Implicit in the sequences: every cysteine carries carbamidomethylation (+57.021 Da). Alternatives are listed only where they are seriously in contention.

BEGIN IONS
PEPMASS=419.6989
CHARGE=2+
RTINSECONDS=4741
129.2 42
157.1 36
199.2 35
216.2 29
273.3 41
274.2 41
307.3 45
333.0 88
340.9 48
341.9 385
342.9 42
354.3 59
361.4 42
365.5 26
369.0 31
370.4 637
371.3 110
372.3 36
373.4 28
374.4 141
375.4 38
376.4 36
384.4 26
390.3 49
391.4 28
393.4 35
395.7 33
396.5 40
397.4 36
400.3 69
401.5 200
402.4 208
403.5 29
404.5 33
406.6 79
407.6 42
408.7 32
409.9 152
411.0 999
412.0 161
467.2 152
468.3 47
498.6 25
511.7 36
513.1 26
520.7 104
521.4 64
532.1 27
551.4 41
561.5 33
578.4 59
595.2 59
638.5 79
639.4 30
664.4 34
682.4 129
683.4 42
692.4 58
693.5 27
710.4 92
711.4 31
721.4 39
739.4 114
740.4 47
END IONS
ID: VGSKCCK
Reliability: secure
Other candidates: nothing close
Modified residues: only the fixed ones; Calculated monoisotopic mass: 837.3837 Da; Precursor mass error: -0.5 ppm; Matched intensity: 52%; Bonds covered: 6 of 6; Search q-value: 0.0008; Source protein: Albumin (ALB, P02768); Taxon: Homo sapiens; Measured neutral mass: 837.383 Da; Residues whose order the peaks leave open: none
Interpreted peaks:
157.1: b(2)
216.2: a(3)
307.3: y(2)
341.9: y(5)++
354.3: b(4)-H2O
370.4: y(6)++
372.3: b(4)
411.0: precursor-H2O++
467.2: y(3)
468.3: y(3) 13C
595.2: y(4)
682.4: y(5)
683.4: y(5) 13C
692.4: b(6)
693.5: b(6) 13C
721.4: y(6)-H2O
739.4: y(6)
740.4: y(6) 13C

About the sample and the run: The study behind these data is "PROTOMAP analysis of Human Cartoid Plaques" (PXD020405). Sample origin: Homo sapiens. Sample conditions: material: carotid atherosclerotic plaque tissue; clinical group: carotid atherosclerosis; method: SDS-PAGE in-gel tryptic digest, label-free LC-MS/MS; fraction: gel band 160701145910. Peptides were produced with trypsin as the protease. MS2 fragmentation method: CID. MS2 resolution: low (0.5 m/z tolerance).